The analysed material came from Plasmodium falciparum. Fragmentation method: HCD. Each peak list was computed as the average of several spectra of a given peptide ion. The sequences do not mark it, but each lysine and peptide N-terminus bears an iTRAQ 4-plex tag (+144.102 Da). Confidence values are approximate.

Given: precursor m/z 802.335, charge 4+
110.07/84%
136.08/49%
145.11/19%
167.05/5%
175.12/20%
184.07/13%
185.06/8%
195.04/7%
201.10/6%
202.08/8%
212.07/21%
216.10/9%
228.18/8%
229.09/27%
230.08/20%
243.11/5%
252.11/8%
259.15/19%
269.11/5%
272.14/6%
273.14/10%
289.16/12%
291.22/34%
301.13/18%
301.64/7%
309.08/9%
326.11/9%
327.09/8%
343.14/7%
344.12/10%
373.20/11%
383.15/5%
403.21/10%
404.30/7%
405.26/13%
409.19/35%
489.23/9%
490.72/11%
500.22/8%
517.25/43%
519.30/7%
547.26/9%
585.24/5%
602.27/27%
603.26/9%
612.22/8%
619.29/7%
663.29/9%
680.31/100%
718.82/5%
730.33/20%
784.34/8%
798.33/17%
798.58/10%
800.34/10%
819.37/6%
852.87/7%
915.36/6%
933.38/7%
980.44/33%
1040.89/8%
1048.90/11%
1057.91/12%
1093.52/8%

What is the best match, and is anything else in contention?
NNDNQSDNNNNNHMNNDIYHYNNNR
Est. probability: 0.99
Runners-up: nothing close

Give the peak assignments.
175.12  y1
289.16  y2
403.21  y3
517.25  y4
680.31  y5
409.19  y6^2
980.44  y7
490.72  y7^2
1093.52  y8
547.26  y8^2
718.82  y11^2
784.34  y12^2
852.87  y13^2
259.15  b1
373.20  b2
602.27  b4
730.33  b5
272.14  y2-NH3
500.22  y4-NH3
663.29  y5-NH3
585.24  b4-NH3
915.36  b7-NH3
1048.90  b17-NH3^2
201.10  internal-NN-CO
202.08  internal-ND-CO
216.10  internal-QS
229.09  internal-NN
230.08  internal-ND
243.11  internal-NQ
252.11  internal-NH
269.11  internal-HM
273.14  internal-YH-CO
301.13  internal-YH
343.14  internal-NNN
344.12  internal-NDN
383.15  internal-NHM
110.07  immonium H
136.08  immonium Y
145.11  tag ion
603.26  b4 13C